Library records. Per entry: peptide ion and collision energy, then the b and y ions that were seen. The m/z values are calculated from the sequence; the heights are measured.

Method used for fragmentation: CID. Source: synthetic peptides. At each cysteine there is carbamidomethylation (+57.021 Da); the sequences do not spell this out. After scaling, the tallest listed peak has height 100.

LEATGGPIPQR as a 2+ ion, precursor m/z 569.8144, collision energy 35
175.119 2 y1
243.134 15 b2
314.171 7 b3
362.709 1 y7++
400.230 100 y3
413.233 1 y8++
415.219 7 b4
448.751 13 y9++
472.240 6 b5
513.314 5 y4
529.262 9 b6
610.367 28 y5
626.314 1 b7
667.389 21 y6
724.410 34 y7
739.398 48 b8
825.458 19 y8
836.451 1 b9
896.495 35 y9
964.510 5 b10

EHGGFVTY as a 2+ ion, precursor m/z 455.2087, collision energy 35
182.081 64 y1
283.129 67 y2
364.672 11 b7++
382.197 4 y3
528.220 5 b5
529.266 2 y4
627.289 66 b6
728.336 100 b7

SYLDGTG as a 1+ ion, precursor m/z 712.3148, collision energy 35
251.103 7 b2
349.135 6 y4
364.187 11 b3
462.219 26 y5
479.214 27 b4
536.235 21 b5
637.283 100 b6

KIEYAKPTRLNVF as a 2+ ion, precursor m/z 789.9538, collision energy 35
265.155 3 y2
371.229 4 b3
379.198 1 y3
423.745 1 y7++
466.266 1 b8++
487.793 4 y8++
492.282 2 y4
534.292 5 b4
544.317 3 b9++
600.859 5 b10++
604.843 3 y10++
605.329 21 b5
648.383 12 y5
657.880 29 b11++
669.364 20 y11++
707.414 98 b12++
725.906 30 y12++
733.424 33 b6
749.430 5 y6
830.477 2 b7
846.483 100 y7
931.525 1 b8
974.578 33 y8
1045.615 19 y9
1087.626 3 b9
1200.710 3 b10
1208.679 21 y10
1314.753 1 b11
1337.721 9 y11
1450.805 3 y12

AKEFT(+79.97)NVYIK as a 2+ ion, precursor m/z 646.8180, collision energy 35
200.139 35 b2
260.197 31 y2
318.689 3 y5++
329.182 36 b3
386.157 3 b6++
409.196 2 y6++
423.260 86 y3
435.691 17 b7++
476.250 31 b4
482.731 15 y7++
517.223 10 b8++
522.329 31 y4
547.252 14 y8++
573.765 17 b9++
611.299 61 y9++
636.372 100 y5
657.264 3 b5
771.307 13 b6
817.386 22 y6
870.376 46 b7
964.454 35 y7
1033.439 48 b8
1093.497 32 y8
1146.523 83 b9

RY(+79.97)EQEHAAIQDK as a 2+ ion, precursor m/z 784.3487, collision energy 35
262.140 3 y2
390.198 6 y3
462.174 7 b6++
497.693 10 b7++
503.282 10 y4
529.181 6 b3
533.211 26 b8++
574.320 16 y5
589.753 17 b9++
645.357 14 y6
653.782 24 b10++
657.239 6 b4
706.298 4 y11++
711.296 100 b11++
911.458 4 y8
923.341 17 b6
994.378 21 b7
1039.517 3 y9
1065.415 19 b8
1178.499 26 b9
1306.558 4 b10
1421.585 2 b11

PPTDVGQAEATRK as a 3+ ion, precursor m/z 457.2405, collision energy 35
147.113 1 y1
195.113 1 b2
238.153 7 y4++
296.160 2 b3
303.214 8 y2
338.193 14 y6++
402.222 2 y7++
404.262 15 y3
411.187 17 b4
430.733 5 y8++
475.299 40 y4
480.267 23 y9++
510.256 17 b5
537.781 5 y10++
567.277 12 b6
588.304 18 y11++
604.341 32 y5
612.304 11 b12++
636.831 100 y12++
675.378 21 y6
695.336 26 b7
766.373 11 b8
860.458 2 y8
895.416 4 b9

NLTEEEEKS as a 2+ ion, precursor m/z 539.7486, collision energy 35
228.134 21 b2
234.145 3 y2
311.140 2 y5++
329.182 6 b3
363.187 3 y3
426.185 3 y7++
458.225 3 b4
482.727 5 y8++
487.227 49 b8++
492.230 7 y4
587.267 4 b5
621.273 7 y5
716.310 6 b6
750.315 18 y6
845.352 24 b7
851.363 100 y7
973.447 7 b8

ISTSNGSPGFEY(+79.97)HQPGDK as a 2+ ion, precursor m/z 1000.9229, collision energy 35
302.171 1 b3
389.203 3 b4
416.214 46 y4
503.246 2 b5
544.273 6 y5
629.250 13 y10++
647.299 7 b7
677.777 14 y11++
681.331 8 y6
721.293 4 y12++
744.352 2 b8
749.804 2 y13++
793.320 2 b14++
801.374 8 b9
806.825 12 y14++
841.846 12 b15++
850.341 18 y15++
870.357 6 b16++
900.865 39 y16++
924.361 18 y7
927.870 14 b17++
944.381 20 y17++
948.442 11 b10
1053.404 11 y8
1077.485 5 b11
1200.472 5 y9
1257.494 17 y10
1320.514 2 b12
1354.546 100 y11
1441.578 7 y12
1457.573 14 b13
1498.600 11 y13
1585.632 49 b14
1612.643 1 y14
1682.685 1 b15
1699.675 1 y15
1854.733 3 b17

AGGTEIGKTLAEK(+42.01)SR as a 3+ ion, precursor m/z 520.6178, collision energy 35
175.119 2 y1
186.087 7 b3
216.632 1 y3++
262.151 18 y2
281.153 5 y4++
287.135 6 b4
316.672 22 y5++
357.693 1 b8++
373.214 5 y6++
408.217 3 b9++
416.178 10 b5
423.738 5 y7++
432.257 28 y3
464.759 38 b10++
487.785 7 y8++
500.277 26 b11++
516.296 2 y9++
529.262 10 b6
561.299 54 y4
564.798 12 b12++
572.838 60 y10++
586.283 4 b7
632.336 100 y5
637.359 48 y11++
649.851 21 b13++
687.883 10 y12++
693.367 4 b14++
714.378 7 b8
716.394 34 y13++
744.904 11 y14++
745.420 12 y6
815.426 11 b9
846.468 9 y7
928.510 9 b10
999.547 3 b11

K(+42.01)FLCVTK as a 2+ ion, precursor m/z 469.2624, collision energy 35
147.113 4 y1
248.160 12 y2
318.181 27 b2
347.229 7 y3
431.265 16 b3
507.260 28 y4
591.296 4 b4
620.344 100 y5
690.364 8 b5
767.412 17 y6
791.412 7 b6

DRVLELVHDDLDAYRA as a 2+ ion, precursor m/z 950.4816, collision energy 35
409.219 5 y3
480.257 37 y4
481.775 5 b8++
484.288 1 b4
595.283 2 y5
596.801 3 b10++
613.330 7 b5
708.367 40 y6
708.841 8 y12++
710.857 4 b12++
726.414 3 b6
746.376 3 b13++
765.383 1 y13++
814.918 1 y14++
823.394 38 y7
825.483 8 b7
827.907 2 b14++
892.968 100 y15++
905.958 29 b15++
938.421 5 y8
962.542 7 b8
1075.480 8 y9
1077.569 42 b9
1174.549 7 y10
1192.596 41 b10
1287.633 8 y11
1305.680 7 b11
1416.675 1 y12
1420.707 34 b12
1529.759 2 y13
1628.828 2 y14

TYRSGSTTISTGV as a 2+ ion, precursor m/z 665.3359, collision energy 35
265.118 2 b2
276.155 11 y3
326.656 7 b6++
363.187 29 y4
421.219 14 b3
476.271 22 y5
484.246 5 b9++
508.251 3 b4
527.762 3 b10++
533.280 2 y11++
565.273 5 b5
577.319 11 y6
578.286 55 b11++
606.796 32 b12++
614.812 6 y12++
652.305 4 b6
678.367 2 y7
753.353 12 b7
765.399 5 y8
822.420 2 y9
854.400 30 b8
909.452 9 y10
967.484 100 b9
1054.516 33 b10
1065.553 9 y11
1155.564 9 b11

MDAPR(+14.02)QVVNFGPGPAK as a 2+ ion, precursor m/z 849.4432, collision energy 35
315.203 2 y3
469.277 9 y5
526.298 6 y6
585.281 1 b5
642.365 1 y12++
673.367 3 y7
690.891 6 y13++
692.346 2 b13++
713.340 1 b6
726.410 100 y14++
740.872 3 b14++
783.923 1 y15++
787.410 4 y8
812.408 4 b7
886.478 2 y9
911.477 3 b8
985.547 2 y10
1025.520 4 b9
1113.605 2 y11
1172.588 7 b10
1229.609 11 b11
1383.684 4 b13
1551.774 1 b15